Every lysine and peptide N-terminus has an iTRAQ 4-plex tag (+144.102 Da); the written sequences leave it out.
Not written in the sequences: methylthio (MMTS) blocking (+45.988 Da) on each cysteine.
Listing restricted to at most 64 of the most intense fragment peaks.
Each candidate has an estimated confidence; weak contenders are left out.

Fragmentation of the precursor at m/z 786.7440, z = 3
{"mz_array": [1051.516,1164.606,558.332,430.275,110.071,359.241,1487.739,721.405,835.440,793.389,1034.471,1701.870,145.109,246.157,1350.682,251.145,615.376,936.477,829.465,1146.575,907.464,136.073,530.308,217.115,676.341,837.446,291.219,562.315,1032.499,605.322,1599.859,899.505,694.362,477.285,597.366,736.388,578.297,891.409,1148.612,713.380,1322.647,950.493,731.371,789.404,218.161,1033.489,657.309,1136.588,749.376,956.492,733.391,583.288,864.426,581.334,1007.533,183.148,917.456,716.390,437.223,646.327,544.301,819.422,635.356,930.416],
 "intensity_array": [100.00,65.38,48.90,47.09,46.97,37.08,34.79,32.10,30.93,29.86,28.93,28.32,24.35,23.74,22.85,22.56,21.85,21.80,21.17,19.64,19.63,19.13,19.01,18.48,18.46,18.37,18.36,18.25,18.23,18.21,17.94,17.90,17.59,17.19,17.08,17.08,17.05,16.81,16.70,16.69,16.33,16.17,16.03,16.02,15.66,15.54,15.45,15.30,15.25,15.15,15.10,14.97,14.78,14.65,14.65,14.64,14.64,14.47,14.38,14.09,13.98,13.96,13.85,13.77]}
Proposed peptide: TIAQYNTDIWHLTPLVMTP
Estimated confidence: very high, 99%
Theoretical neutral mass: 2357.2211 Da
Precursor mass error: -4.6 ppm
Matched intensity: 47%
Cleavages seen: 14 of 18
Protein: Alpha-1,4 glucan phosphorylase (DN052_05635, A0A2W1KJH2)
Species: Acidithiobacillus ferrooxidans
Observed mass: 2357.210 Da
Stretches of unproven order: L12-T13, P14-L15, V16-M17, T18-P19
Interpreted peaks:
110.071 H immonium
145.109 tag ion
217.115 y2
218.161 a1
246.157 b1
359.241 b2
430.275 b3
558.332 b4
721.405 b5
819.422 y14(2+)
835.440 b6
936.477 b7
956.492 b15(2+)
1033.489 b8-H2O
1051.516 b8
1146.575 b9-H2O
1164.606 b9
1350.682 b10
1487.739 b11
1701.870 b13

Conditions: Sample from Acidithiobacillus ferrooxidans ATCC 53993. Recorded for this sample: strain: ATCC 53993; material: cells; itraq mix: control (114), adapted to 100 mM CdSO4 (115), 60 min shock in 75 mM CdSO4 (116). The proteins were cleaved with trypsin. Spectra were acquired on TripleTOF 5600.